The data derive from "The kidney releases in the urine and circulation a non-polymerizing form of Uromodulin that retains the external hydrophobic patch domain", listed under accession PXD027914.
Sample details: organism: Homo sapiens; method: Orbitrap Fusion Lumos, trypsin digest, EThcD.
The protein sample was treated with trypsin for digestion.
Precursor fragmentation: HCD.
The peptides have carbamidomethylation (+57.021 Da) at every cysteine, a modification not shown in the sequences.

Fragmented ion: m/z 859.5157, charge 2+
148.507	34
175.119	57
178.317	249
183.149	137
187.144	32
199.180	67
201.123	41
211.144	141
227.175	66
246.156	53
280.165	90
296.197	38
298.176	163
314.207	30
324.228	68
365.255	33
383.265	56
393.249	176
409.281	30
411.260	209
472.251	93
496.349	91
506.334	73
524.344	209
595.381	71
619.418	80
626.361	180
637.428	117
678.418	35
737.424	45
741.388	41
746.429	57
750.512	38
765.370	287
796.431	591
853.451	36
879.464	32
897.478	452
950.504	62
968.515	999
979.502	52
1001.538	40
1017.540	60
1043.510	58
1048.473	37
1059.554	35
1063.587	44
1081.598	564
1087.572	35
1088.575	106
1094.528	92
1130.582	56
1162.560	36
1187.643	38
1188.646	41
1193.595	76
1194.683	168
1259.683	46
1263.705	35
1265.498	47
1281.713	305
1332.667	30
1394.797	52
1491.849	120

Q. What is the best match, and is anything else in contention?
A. LLPLSLIATPNLPEAR, probability 95%

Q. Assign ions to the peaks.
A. 968.515 y9, 796.431 y7, 1081.598 y10, 897.478 y8, 1281.713 y12, 411.260 internal LPLS, 524.344 b5, 1194.683 y11, 298.176 internal PLS, 211.144 internal LP, 183.149 internal LP-28, 1491.849 y14, 637.428 b6, 472.251 y4, 496.349 a5, 280.165 internal PLS-18, 619.418 b6-18, 506.334 b5-18, 595.381 internal PLSLIA, 324.228 b3, 199.180 a2, 227.175 b2, 950.504 y9-18, 175.119 y1, 746.429 y14^2+, 246.156 y2, 1394.797 y13, 737.424 y14-18^2+, 1063.587 y10-18, 201.123 internal LS, 750.512 b7, 296.197 internal LSL-18, 1263.705 y12-18, 879.464 y8-18, 314.207 internal LSL